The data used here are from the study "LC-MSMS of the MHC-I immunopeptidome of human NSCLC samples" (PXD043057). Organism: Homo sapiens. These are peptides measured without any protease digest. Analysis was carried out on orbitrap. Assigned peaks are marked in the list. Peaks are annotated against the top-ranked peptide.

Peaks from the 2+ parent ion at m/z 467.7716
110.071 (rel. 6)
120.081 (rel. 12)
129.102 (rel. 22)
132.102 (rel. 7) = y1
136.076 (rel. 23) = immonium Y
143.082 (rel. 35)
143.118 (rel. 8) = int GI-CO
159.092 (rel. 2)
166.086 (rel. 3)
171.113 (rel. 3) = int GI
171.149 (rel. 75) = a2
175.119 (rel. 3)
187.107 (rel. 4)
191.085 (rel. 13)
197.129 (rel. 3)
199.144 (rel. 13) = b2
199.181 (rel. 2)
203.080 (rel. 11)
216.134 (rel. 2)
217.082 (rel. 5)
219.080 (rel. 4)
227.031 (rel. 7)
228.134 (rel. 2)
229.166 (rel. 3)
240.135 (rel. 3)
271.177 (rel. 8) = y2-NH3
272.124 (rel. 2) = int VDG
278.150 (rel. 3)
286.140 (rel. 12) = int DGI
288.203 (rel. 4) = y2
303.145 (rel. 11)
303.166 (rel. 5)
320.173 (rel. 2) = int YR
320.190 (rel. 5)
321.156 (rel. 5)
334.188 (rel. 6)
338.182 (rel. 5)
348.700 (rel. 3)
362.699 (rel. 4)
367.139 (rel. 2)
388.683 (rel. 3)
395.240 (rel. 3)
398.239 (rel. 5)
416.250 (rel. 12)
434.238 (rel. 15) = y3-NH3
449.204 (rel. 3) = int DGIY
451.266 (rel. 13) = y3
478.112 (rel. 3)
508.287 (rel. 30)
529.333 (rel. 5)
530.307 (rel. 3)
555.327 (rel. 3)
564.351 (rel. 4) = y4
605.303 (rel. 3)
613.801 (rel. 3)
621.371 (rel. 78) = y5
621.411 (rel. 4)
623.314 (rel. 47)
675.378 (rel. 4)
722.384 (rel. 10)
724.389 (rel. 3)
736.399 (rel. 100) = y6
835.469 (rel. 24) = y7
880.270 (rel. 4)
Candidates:
  VVDGIYRL	high, 99%
Modifications: none | Elemental formula: C43H71N11O12 | Intensity explained: 54% | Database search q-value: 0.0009